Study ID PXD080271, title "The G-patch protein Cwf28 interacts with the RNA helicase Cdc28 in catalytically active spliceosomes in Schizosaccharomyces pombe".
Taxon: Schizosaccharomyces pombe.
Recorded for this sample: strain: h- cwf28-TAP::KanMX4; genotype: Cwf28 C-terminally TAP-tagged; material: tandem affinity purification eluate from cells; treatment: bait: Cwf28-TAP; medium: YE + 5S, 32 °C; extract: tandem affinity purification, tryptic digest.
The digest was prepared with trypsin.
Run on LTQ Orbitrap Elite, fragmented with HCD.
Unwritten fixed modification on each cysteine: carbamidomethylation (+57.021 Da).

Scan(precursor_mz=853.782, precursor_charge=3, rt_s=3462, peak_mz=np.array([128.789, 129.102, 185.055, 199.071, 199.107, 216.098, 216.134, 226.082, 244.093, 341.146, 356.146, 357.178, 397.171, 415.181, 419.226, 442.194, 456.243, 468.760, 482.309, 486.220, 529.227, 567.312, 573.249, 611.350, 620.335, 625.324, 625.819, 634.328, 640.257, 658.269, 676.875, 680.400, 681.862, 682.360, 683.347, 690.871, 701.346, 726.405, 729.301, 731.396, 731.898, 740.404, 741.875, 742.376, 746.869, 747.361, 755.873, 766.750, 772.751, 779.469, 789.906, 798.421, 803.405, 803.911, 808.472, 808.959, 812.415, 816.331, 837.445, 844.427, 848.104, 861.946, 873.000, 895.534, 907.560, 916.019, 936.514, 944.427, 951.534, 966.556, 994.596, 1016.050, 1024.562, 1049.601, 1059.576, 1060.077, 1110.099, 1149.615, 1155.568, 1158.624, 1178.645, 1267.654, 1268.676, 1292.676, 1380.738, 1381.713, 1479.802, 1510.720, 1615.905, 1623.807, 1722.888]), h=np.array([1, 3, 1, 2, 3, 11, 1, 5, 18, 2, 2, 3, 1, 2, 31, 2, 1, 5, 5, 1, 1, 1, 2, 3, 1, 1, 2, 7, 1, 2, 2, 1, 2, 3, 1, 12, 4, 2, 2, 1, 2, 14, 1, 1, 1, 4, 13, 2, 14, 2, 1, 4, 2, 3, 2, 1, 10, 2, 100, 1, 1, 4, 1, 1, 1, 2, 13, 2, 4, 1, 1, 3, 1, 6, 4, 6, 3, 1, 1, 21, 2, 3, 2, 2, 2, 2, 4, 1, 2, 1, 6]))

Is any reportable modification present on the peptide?
No reportable modification.

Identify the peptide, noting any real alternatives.
NEPTSEASKPLLNELVPEEPLPR
Certainty: 99%
Alternatives: none found

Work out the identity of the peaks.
{"482.309": "y4", "611.350": "y5", "837.445": "y7", "419.226": "y7++", "936.514": "y8", "468.760": "y8++", "1049.601": "y9", "1178.645": "y10", "1292.676": "y11", "1615.905": "y14", "916.019": "y16++", "951.534": "y17++", "1016.050": "y18++", "1059.576": "y19++", "1110.099": "y20++", "740.404": "y20+++", "1158.624": "y21++", "772.751": "y21+++", "244.093": "b2", "341.146": "b3", "442.194": "b4", "529.227": "b5", "658.269": "b6", "729.301": "b7", "816.331": "b8", "944.427": "b9", "1267.654": "b12", "634.328": "b12++", "1381.713": "b13", "1510.720": "b14", "755.873": "b14++", "1623.807": "b15", "812.415": "b15++", "1722.888": "b16", "861.946": "b16++", "1149.615": "y21-H2O++", "226.082": "b2-H2O", "640.257": "b6-H2O", "625.324": "b12-H2O++", "625.819": "b12-NH3++", "746.869": "b14-H2O++", "747.361": "b14-NH3++", "803.405": "b15-H2O++", "803.911": "b15-NH3++", "216.098": "a2", "848.104": "precursor-NH3+++", "199.107": "int PT", "216.134": "int SK", "356.146": "int PEE", "357.178": "int LNE", "415.181": "int EPTS", "456.243": "int NELV", "486.220": "int PTSEA", "567.312": "int PLLNE", "573.249": "int PTSEAS", "680.400": "int PLLNEL", "1060.077": "y19++ M+1"}